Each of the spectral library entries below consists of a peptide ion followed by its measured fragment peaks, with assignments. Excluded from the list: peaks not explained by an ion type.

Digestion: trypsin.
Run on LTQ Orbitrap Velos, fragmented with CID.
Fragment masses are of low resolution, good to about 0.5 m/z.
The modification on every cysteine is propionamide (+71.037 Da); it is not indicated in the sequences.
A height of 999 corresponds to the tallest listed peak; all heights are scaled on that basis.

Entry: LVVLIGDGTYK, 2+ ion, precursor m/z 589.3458
185.2,62 (a(2));
213.1,150 (b(2));
312.2,164 (b(3));
397.3,74 (a(4));
411.2,55 (y(3));
425.4,235 (b(4));
468.3,74 (y(4));
483.3,154 (y(9)++);
510.5,63 (a(5));
538.4,507 (b(5));
580.4,225 (prec-H2O++);
583.3,31 (y(5));
640.4,999 (y(6));
641.4,26 (y(6) M+1);
710.5,44 (b(7));
749.5,103 (b(8)-H2O);
750.5,134 (b(8)-NH3);
751.5,40 (b(8)-NH3 M+1);
753.4,545 (y(7));
754.5,28 (y(7) M+1);
866.5,415 (y(8));
867.5,26 (y(8) M+1);
868.6,24 (b(9));
965.6,673 (y(9));
966.8,25 (y(9) M+1)
ID confidence: 0.99

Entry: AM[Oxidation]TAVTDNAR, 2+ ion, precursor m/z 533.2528
219.0,29 (b(2));
373.2,42 (b(4)-H2O);
374.4,13 (b(4)-H2O M+1);
391.2,39 (b(4));
472.3,65 (b(5)-H2O);
490.3,45 (b(5));
491.3,17 (b(5) M+1);
524.3,999 (prec-H2O++);
576.3,174 (y(5));
577.3,42 (y(5) M+1);
675.3,146 (y(6));
676.4,36 (y(6) M+1);
746.5,73 (y(7));
747.4,29 (y(7) M+1);
829.6,29 (y(8)-H2O);
830.6,12 (y(8)-H2O M+1);
847.5,178 (y(8));
848.5,50 (y(8) M+1)
ID confidence: 0.99

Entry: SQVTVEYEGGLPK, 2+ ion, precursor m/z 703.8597
244.1,204 (y(2));
315.1,140 (b(3));
382.3,178 (y(7)++);
399.2,139 (b(4)-NH3);
471.3,153 (y(5));
497.4,384 (b(5)-H2O);
515.3,146 (b(5));
600.4,201 (y(6));
626.4,219 (b(6)-H2O);
627.5,111 (b(6)-H2O M+1);
644.3,156 (b(6));
695.0,519 (prec-H2O++);
763.4,418 (y(7));
764.4,116 (y(7) M+1);
892.4,999 (y(8));
893.4,253 (y(8) M+1);
936.6,130 (b(8));
991.5,382 (y(9));
992.7,123 (y(9) M+1);
1050.5,130 (b(10));
1092.6,827 (y(10));
1093.6,280 (y(10) M+1);
1163.6,605 (b(11));
1164.6,298 (b(11) M+1);
1191.7,496 (y(11));
1192.6,205 (y(11) M+1)
ID confidence: 0.99

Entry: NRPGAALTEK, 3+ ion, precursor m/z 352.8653
245.7,343 (y(4)++);
248.7,289 (b(5)++);
254.2,36 (b(2)-NH3);
281.3,376 (y(5)++);
284.3,697 (b(6)++);
317.0,101 (y(6)++);
340.9,999 (b(7)++);
377.3,658 (y(3));
378.3,95 (y(3) M+1);
391.4,102 (b(8)++);
393.9,297 (y(8)++);
425.3,105 (b(4));
490.4,500 (y(4));
491.4,107 (y(4) M+1);
496.3,465 (b(5));
497.3,81 (b(5) M+1);
561.4,162 (y(5));
567.4,356 (b(6));
568.4,69 (b(6) M+1)
ID confidence: 0.99